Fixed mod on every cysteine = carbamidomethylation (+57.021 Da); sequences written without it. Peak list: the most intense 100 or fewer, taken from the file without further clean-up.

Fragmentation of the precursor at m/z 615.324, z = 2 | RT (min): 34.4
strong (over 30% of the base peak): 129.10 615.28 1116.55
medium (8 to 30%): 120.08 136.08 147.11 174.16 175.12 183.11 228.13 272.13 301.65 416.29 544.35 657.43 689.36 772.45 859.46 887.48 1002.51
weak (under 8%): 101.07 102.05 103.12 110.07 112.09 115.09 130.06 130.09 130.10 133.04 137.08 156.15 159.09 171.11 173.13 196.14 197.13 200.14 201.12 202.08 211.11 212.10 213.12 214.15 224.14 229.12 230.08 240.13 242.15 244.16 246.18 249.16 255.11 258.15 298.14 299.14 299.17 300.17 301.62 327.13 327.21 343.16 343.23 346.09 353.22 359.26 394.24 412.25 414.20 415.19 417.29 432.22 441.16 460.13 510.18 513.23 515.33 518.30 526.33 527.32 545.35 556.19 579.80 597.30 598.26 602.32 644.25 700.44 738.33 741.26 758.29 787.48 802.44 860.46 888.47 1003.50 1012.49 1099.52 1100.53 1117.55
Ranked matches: {"INDDDLQGLVK": "99%"}
PTMs: none | Molecular formula: C52H88N14O20 | Backbone bonds with an ion: 10 of 10 | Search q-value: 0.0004 | Neutral mass: 1228.633 Da
Fragment annotation: y1-H2O = 129.10, y10 = 1116.55, y9 = 1002.51, y1 = 147.11, y7 = 772.45, b2 = 228.13, y4 = 416.29, y8 = 887.48, y6 = 657.43, y5 = 544.35, b2-NH3 = 211.11, y10-NH3 = 1099.52, y1-NH3 = 130.09, y2 = 246.18, y10 iso1 = 1117.55, a2 = 200.14, y10-NH3 iso1 = 1100.53, y5-NH3 = 527.32, internal-DDD = 346.09, internal-LQG = 299.17, b4-NH3 = 441.16, y4 iso1 = 417.29, b5-NH3 = 556.19, y1-H2O iso1 = 130.10, imm(Q) = 101.07, b3 = 343.16, internal-NDDD = 460.13, internal-DLQG = 414.20, internal-LQGL = 412.25, y3 = 359.26, y5 iso1 = 545.35

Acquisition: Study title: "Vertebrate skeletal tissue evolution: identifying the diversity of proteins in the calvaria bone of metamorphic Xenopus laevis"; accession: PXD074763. Origin (species): Xenopus laevis. Cleaved with trypsin. The peptide ions were fragmented by HCD; the mass spectrometer was Q Exactive HF-X.